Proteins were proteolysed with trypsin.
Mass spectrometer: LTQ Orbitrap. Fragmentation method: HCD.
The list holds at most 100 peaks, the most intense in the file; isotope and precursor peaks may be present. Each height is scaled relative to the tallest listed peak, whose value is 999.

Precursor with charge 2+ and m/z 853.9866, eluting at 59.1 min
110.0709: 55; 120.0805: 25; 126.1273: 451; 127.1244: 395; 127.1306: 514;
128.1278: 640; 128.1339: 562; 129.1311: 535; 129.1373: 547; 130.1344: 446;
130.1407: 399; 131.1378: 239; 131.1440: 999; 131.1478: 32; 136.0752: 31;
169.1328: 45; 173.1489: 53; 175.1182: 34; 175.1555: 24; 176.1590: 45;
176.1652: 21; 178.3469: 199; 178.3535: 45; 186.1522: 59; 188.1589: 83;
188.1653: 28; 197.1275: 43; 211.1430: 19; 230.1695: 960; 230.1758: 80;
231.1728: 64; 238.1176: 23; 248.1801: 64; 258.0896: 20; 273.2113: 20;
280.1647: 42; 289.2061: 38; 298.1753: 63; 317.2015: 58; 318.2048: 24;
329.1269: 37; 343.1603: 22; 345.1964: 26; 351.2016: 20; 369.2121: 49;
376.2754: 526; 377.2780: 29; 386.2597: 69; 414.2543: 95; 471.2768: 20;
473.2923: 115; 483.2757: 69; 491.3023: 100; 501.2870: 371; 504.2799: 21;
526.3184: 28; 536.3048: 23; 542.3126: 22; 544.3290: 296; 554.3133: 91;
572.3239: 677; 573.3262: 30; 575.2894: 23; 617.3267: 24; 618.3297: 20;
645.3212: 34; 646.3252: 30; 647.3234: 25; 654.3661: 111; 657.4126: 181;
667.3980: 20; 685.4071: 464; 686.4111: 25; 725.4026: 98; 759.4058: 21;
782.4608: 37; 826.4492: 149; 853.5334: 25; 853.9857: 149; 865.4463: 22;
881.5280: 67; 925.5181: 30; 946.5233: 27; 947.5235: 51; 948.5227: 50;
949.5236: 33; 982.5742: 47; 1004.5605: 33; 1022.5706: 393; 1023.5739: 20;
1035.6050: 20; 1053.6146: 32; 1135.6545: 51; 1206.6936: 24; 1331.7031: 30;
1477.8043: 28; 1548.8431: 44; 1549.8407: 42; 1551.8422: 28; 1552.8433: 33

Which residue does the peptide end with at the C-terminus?
Lysine (K)

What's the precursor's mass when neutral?
In daltons, 1705.959, from (m/z − 1.00728) × 2.

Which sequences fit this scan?
[TMT6plex]-PSSALPVTAYDK[TMT6plex], probability 99%

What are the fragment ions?
tag reporter (131.1440) | whole tag (230.1695) | b4 (572.3239) | tag reporter (128.1278) | tag reporter (128.1339) | tag reporter (129.1373) | tag reporter (129.1311) | y1 (376.2754) | tag reporter (127.1306) | b5 (685.4071) | tag reporter (126.1273) | tag reporter (130.1344) | tag reporter (130.1407) | tag reporter (127.1244) | y7 (1022.5706) | b3 (501.2870) | a4 (544.3290) | tag reporter (131.1378) | a5 (657.4126) | parent++ (853.9857) | y5 (826.4492) | a3 (473.2923) | y3 (654.3661) | y2 (491.3023) | y4 (725.4026) | b2 (414.2543) | b4-H2O (554.3133) | b3-H2O (483.2757) | a2 (386.2597) | b7 (881.5280) | whole tag M+1 (231.1728) | int. PVT (298.1753) | y8 (1135.6545) | int. SALP (369.2121) | b8 (982.5742) | int. PV-CO (169.1328) | int. PV (197.1275) | int. PVT-H2O (280.1647) | b6 (782.4608) | y7-H2O (1004.5605) | b9 (1053.6146) | tag reporter (131.1478) | immonium Y (136.0752) | y6 (925.5181) | b11 (1331.7031) | b4 M+1 (573.3262) | y1 M+1 (377.2780) | b5 M+1 (686.4111) | a7 (853.5334) | y9 (1206.6936) | b5-H2O (667.3980) | y7 M+1 (1023.5739) | b9-H2O (1035.6050) | int. LP (211.1430)

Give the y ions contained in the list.
y1, y2, y3, y4, y5, y6, y7, y8 and y9.

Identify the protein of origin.
ADP-ribosylation factor-binding protein GGA3 (GGA3, Q9NZ52, Homo sapiens), residues 593 to 604 (shared; other genes: 1).

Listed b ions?
b2, b3, b4, b5, b6, b7, b8, b9 and b11.

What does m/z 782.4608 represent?
m/z 782.4608 represents b6, namely the first 6 residues (PSSALP), charge 1+.